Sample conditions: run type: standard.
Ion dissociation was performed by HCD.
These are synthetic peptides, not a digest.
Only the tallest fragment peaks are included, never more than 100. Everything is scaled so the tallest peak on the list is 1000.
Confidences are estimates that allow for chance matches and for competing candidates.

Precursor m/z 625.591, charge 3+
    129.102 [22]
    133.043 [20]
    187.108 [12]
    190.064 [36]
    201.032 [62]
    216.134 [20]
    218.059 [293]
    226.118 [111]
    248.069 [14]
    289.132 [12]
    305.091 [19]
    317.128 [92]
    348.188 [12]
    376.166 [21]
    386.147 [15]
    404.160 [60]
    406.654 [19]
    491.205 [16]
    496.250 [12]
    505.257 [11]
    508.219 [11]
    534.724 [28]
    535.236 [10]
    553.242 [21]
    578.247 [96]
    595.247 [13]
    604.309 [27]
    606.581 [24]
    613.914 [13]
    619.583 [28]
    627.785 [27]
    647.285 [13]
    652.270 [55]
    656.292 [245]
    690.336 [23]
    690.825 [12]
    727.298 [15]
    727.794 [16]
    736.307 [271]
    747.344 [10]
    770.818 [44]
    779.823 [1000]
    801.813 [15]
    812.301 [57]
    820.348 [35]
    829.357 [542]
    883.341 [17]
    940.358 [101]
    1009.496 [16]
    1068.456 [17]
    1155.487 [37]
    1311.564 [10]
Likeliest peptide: GC[Carbamidomethyl]VSC[Carbamidomethyl]GVSKGAC[Carbamidomethyl]GSC[Carbamidomethyl]GGSK
Posterior probability: 99%
PTMs: carbamidomethylation on C2, carbamidomethylation on C5, carbamidomethylation on C12 and carbamidomethylation on C15
Molecular formula: C69H119N25O28S4
Precursor neutral mass: 1873.751 Da
Fragment matches:
348.19  y4
508.22  y5
595.25  y6
652.27  y7
812.30  y8
406.65  y8(2+)
883.34  y9
940.36  y10
1068.46  y11
1155.49  y12
578.25  y12(2+)
627.79  y13(2+)
656.29  y14(2+)
736.31  y15(2+)
779.82  y16(2+)
829.36  y17(2+)
553.24  y17(3+)
606.58  y18(3+)
218.06  b2
317.13  b3
404.16  b4
129.10  y1-H2O
216.13  y2-H2O
647.29  y14-H2O(2+)
727.30  y15-H2O(2+)
727.79  y15-NH3(2+)
770.82  y16-H2O(2+)
820.35  y17-H2O(2+)
386.15  b4-H2O
190.06  a2
289.13  a3
376.17  a4
619.58  prec-H2O(3+)
187.11  int. VS
248.07  int. SC[Carbamidomethyl]
305.09  int. SC[Carbamidomethyl]G
133.04  imm C(cam)